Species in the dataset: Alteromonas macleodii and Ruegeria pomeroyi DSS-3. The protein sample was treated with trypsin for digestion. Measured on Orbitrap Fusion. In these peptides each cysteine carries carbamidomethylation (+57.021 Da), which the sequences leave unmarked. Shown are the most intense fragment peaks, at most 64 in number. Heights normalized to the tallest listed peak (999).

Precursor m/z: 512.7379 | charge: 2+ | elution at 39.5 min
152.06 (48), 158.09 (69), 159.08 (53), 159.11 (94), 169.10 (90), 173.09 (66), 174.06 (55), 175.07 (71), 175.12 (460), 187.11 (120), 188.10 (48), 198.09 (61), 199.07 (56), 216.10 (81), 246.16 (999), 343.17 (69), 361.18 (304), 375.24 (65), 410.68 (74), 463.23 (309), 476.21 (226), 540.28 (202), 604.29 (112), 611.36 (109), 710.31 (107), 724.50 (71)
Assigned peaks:
  175.12 y(1)
  246.16 y(2)
  361.18 y(3)
  476.21 y(4)
  710.31 y(6)
  187.11 b(2)
  158.09 y(1)-NH3
  343.17 y(3)-H2O
  410.68 y(7)-H2O^2
  169.10 b(2)-H2O
  159.11 a(2)
  188.10 int(SQ-CO)
  198.09 int(SQ-H2O)
  216.10 int(SQ)
Suggested sequence: VSQSFDDAR
Assignment confidence: 99%
Modifications: none
Intensity explained: 70%
Bond coverage: 6 of 8
Source protein: Lipoprotein (SPO2776, Q5LPS3)
Protein positions: 70-78
Protein's organism: Ruegeria pomeroyi